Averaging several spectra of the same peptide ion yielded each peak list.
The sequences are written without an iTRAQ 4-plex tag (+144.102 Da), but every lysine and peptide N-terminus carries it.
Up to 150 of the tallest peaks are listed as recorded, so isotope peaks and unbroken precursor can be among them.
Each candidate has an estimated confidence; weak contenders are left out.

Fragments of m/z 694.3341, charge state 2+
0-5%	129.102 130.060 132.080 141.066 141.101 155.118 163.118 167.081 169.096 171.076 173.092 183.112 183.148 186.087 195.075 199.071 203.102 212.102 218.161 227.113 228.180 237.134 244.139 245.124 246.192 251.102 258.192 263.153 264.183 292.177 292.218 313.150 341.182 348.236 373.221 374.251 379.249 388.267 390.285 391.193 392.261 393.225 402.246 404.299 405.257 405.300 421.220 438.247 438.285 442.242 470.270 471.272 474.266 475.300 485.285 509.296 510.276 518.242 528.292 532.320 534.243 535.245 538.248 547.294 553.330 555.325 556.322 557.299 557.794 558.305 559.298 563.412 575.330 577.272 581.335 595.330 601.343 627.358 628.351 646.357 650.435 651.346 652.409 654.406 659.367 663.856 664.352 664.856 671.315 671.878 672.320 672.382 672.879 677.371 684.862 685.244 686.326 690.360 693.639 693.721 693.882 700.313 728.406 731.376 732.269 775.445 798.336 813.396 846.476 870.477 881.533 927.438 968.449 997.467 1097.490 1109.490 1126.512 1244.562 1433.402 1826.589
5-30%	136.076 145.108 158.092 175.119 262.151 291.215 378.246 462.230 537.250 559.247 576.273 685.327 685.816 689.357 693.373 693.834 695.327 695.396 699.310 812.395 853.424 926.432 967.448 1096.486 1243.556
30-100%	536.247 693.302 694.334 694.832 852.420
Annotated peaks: {"175.119": "y1 +R", "262.151": "y2 +S", "391.193": "y3 +E", "462.230": "y4 +A", "576.273": "y5 +N", "689.357": "y6 +L", "852.420": "y7 +Y", "967.448": "y8 +D", "1096.486": "y9 +E", "292.177": "b1 +F", "421.220": "b2 +E", "536.247": "b3 +D", "699.310": "b4 +Y", "812.395": "b5 +L", "926.432": "b6 +N", "997.467": "b7 +A", "1126.512": "b8 +E", "158.092": "y1-NH3", "244.139": "y2-H2O", "245.124": "y2-NH3", "559.247": "y5-NH3", "1109.490": "b8-NH3", "264.183": "a1", "393.225": "a2", "671.315": "a4", "685.327": "precursor-H2O++", "685.816": "precursor-NH3++", "694.334": "precursor++", "186.087": "internal-NA", "136.076": "imm(Y)", "145.108": "tag ion", "263.153": "y2 M+1", "537.250": "b3 M+1", "538.248": "b3 M+2", "577.272": "y5 M+1", "672.320": "a4 M+1", "686.326": "precursor-NH3++ M+1", "690.360": "y6 M+1", "694.832": "precursor++ M+1", "695.327": "precursor++ M+2", "700.313": "b4 M+1", "813.396": "b5 M+1", "853.424": "y7 M+1", "927.438": "b6 M+1", "968.449": "y8 M+1", "1097.490": "y9 M+1"}
First choice: FEDYLNAESR
Probability: 99%
Explained intensity: 66%
Cleavages seen: 9 of 9
Residues whose order the peaks leave open: none

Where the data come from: Sampled organism(s): Plasmodium falciparum. Note that fragmentation was by HCD.